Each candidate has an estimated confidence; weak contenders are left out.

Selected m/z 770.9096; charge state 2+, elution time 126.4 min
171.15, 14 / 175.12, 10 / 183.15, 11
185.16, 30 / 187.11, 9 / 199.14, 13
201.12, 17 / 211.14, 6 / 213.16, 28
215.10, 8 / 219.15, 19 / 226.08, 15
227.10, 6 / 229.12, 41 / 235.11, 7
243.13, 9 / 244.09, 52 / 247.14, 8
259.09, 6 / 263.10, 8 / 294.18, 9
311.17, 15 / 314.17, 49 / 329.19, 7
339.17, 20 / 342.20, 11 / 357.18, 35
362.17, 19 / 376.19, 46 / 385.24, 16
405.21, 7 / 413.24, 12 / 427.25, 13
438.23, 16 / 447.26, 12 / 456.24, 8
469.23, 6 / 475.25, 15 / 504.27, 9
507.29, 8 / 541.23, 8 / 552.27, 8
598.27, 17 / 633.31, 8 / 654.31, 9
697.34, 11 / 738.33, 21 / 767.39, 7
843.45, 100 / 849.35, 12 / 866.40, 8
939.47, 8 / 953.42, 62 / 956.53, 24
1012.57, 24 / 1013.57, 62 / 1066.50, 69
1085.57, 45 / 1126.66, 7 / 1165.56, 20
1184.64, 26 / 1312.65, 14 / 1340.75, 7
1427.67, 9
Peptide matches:
1. ENLVEIPIEEEVK (confidence 99%)
Formula: C68H113N15O25
Calculated monoisotopic mass: 1539.8032 Da
Share of listed intensity explained: 33%
Backbone bonds with an ion: 7 of 12
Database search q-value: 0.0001
Source protein: Type 2 topoisomerase subunit A (gyrA, O67108)
Location: 5-17
Observed mass: 1539.805 Da
What each peak is:
b2-H2O	226.08
b2	244.09
a3	329.19
b3-H2O	339.17
internal LVE	342.20
b3	357.18
b4-H2O	438.23
b4	456.24
internal PIEE	469.23
y4	504.27
internal PIEEE	598.27
y5	633.31
internal PIEEEV	697.34
y7	843.45
y8	956.53
y9	1085.57
y10	1184.64
Probable second peptide in the scan: IDFVLSQGEEEFK (2+), giving b2 229.12, y2 294.18, b3 376.19, b4 475.25, y4 552.27, y6 738.33, y8 953.42, y9 1066.50, y12 1427.67

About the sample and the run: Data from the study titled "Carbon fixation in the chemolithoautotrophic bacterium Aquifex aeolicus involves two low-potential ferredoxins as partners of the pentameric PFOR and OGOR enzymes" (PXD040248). Species: Aquifex aeolicus. The sample: strain: VF5; material: cells; medium: SME mineral medium with thiosulfate under H2/CO2; time: late exponential phase; extract: total protein extract (5% SDS), S-Trap digestion. Digested with trypsin. Spectra were recorded on Q Exactive using HCD fragmentation.